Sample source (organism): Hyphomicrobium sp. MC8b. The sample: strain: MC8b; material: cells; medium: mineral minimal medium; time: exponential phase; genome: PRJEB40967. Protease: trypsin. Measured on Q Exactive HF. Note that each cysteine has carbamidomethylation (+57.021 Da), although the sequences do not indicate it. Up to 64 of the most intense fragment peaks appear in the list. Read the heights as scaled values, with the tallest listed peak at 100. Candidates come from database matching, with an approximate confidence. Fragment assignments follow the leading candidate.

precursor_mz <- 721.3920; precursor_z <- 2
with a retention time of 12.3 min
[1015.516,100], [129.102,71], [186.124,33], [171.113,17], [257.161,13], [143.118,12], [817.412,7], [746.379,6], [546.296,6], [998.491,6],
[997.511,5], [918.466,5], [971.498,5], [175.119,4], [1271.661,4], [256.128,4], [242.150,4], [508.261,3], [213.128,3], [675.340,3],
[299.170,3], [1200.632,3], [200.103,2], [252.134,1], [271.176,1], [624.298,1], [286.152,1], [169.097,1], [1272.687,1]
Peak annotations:
175.12 y1
546.30 y5
675.34 y6
746.38 y7
817.41 y8
918.47 y9
1015.52 y10
508.26 y10(2+)
1200.63 y12
1271.66 y13
171.11 b2
242.15 b3
299.17 b4
286.15 y2-17
997.51 y10-18
998.49 y10-17
143.12 a2
271.18 a4
186.12 internal-GK
200.10 internal-AQ
257.16 internal-AGK
Sequence: AVAGKPTAAEATAQR
Probability: 0.99
PTMs: none
Formula: C60H104N20O21
Monoisotopic mass: 1440.7685 Da
Error: +0.7 ppm
Matched intensity: 73%
Cleavages seen: 10 of 14
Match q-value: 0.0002
Precursor neutral mass: 1440.769 Da
Order taken from the database: A1-V2, A11-Q14